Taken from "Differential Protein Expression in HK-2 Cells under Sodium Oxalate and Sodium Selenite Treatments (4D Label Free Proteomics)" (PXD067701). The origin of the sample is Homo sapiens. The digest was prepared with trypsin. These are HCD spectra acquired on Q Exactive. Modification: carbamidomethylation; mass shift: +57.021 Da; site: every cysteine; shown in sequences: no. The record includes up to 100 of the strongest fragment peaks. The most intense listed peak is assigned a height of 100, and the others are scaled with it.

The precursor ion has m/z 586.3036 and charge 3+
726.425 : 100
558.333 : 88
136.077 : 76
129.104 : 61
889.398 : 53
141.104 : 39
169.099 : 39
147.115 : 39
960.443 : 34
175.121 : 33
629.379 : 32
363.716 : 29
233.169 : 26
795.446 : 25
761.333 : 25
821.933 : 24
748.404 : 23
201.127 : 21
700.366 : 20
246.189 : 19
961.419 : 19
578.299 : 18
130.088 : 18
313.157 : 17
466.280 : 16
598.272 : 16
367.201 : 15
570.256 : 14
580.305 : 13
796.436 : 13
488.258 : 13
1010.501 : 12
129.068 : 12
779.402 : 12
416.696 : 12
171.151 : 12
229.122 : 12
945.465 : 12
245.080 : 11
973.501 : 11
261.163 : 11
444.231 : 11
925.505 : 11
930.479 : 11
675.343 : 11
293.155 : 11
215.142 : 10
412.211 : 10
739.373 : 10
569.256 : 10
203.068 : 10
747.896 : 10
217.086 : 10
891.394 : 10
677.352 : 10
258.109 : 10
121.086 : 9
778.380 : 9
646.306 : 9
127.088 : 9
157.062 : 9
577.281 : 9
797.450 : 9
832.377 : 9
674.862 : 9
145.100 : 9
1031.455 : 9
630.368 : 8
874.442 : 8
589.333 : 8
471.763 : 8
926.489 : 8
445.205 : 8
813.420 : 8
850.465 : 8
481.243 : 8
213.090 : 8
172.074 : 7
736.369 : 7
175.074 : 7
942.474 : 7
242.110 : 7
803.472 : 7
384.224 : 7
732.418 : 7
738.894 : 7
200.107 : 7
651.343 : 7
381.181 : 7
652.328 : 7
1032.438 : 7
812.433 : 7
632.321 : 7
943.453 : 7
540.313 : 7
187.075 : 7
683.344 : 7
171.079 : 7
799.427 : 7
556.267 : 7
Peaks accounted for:
129.104 y1-H2O
130.088 y1-NH3
136.077 Imm-Y
141.104 a2
147.115 y1
169.099 b2
200.107 int(AGA)
246.189 y2
363.716 y7^2
367.201 b4
481.243 int(PAPSQ)
540.313 y5-H2O
558.333 y5
580.305 y12^2
598.272 b6
629.379 y6
726.425 y7
761.333 b7
797.450 y8
832.377 b8
889.398 b9
925.505 y10
960.443 b10
1031.455 b11
Best match: APPTACYAGAAPAPSQVK
Probability correct: 0.99
Also possible: none in contention
Modified residues: only the fixed ones | Elemental formula: C77H121N21O24S | Calculated monoisotopic mass: 1755.8614 Da | Error: +15.7 ppm | Explained intensity: 47% | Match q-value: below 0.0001 | Protein: CCAAT/enhancer-binding protein beta (CEBPB, P17676) | Location: 243-260 | Organism: Homo sapiens